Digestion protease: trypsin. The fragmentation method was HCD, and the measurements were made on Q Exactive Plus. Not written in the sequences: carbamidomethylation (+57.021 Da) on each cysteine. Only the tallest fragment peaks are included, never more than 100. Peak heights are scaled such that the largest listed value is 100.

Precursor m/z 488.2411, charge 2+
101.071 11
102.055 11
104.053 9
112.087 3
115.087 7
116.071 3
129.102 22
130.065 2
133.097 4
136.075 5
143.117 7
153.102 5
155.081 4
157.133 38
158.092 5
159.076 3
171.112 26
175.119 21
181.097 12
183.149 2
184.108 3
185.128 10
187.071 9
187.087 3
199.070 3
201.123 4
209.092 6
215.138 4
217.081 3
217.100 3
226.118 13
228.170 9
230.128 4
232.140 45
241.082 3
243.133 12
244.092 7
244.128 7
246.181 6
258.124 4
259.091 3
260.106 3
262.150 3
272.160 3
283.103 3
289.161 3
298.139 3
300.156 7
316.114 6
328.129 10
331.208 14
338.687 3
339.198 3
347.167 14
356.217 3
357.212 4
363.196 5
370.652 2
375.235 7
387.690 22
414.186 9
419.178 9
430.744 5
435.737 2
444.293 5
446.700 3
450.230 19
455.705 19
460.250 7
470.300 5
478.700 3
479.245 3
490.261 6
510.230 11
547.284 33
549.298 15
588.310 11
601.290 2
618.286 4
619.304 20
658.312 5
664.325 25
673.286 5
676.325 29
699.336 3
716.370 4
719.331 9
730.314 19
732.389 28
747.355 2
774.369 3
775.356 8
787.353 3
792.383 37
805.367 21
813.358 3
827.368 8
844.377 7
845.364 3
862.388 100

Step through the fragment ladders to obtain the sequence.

Precursor m/z 488.2411, charge 2+, neutral mass 974.468 Da.

y ions, from the C-terminus, starting at water plus a proton (19.018):
y1 175.119: +156.101 = R
y2 232.140: +57.021 = G
y3 331.208: +99.068 = V
y4 460.250: +129.042 = E
y5 547.284: +87.034 = S
y6 676.325: +129.041 = E
y7 805.367: +129.042 = E
y8 862.388: +57.021 = G
Intact peptide (MH+) less the final y ion: 113.09 = L/I

The b series goes from the N-terminus, and its starting value is a proton (1.007):
b2 171.112: +170.105 = possibly A + V, or G + L/I (order not shown)
b3 300.156: +129.044 = E

The assignment is IGEESEVGR, and calculation gives its mass as 974.467 Da. These steps cannot tell L from I.

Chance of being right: 99%
Peak annotations:
  102.055 immonium E
  112.087 immonium R-NH3
  143.117 a2
  153.102 b2-H2O
  158.092 y1-NH3
  171.112 b2
  175.119 y1
  232.140 y2
  272.160 a3
  300.156 b3
  316.114 int GEE
  331.208 y3
  460.250 y4
  547.284 y5
  658.312 y6-H2O
  676.325 y6
  787.353 y7-H2O
  805.367 y7
  844.377 y8-H2O
  845.364 y8-NH3
  862.388 y8
Likely also present: AIQDVSTSR/2 at m/z 488.76, with b2 185.128, y2 262.150, y3 363.196, y4 450.230, y5 549.298, y6 664.325, y7 792.383